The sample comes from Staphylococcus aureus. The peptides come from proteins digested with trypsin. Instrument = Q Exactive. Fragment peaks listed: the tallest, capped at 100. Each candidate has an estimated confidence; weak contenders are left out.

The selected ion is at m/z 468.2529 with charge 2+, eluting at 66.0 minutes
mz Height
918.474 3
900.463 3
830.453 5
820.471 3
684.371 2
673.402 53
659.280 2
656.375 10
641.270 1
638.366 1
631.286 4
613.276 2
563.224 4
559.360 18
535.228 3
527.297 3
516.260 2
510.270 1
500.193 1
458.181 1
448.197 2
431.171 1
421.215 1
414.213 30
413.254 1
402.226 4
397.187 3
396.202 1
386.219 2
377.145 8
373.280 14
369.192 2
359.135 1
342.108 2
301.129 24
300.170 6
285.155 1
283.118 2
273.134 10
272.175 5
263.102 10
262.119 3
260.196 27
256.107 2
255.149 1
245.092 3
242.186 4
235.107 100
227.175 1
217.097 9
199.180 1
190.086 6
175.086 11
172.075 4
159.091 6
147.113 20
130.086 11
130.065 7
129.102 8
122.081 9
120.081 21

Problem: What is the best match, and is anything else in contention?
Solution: DFNWILK (almost certain)

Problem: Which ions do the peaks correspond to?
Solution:
mz,ion
235.107,a2
673.402,y5
414.213,int. NWI
260.196,y2
301.129,int. NW
120.081,immonium F
147.113,y1
559.360,y4
373.280,y3
130.086,y1-NH3
656.375,y5-NH3
263.102,b2
273.134,int. NW-CO
129.102,y1-H2O
377.145,b3
159.091,immonium W
300.170,int. WI
272.175,int. WI-CO
242.186,y2-H2O
563.224,b4
402.226,y6-NH3(2+)
535.228,a4
245.092,b2-H2O
527.297,int. NWIL
820.471,y6
262.119,int. FN
659.280,b5-NH3
448.197,int. FNW
199.180,int. IL-CO
413.254,int. WIL
227.175,int. IL
359.135,b3-H2O

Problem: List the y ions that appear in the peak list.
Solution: y1, y2, y3, y4, y5 and y6.

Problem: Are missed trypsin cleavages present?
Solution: Missed sites: 0.

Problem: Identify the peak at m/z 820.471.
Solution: The identity of the m/z 820.471 peak is y6: the last 6 residues (FNWILK), charge 1+.

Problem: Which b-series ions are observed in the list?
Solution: b2, b3 and b4.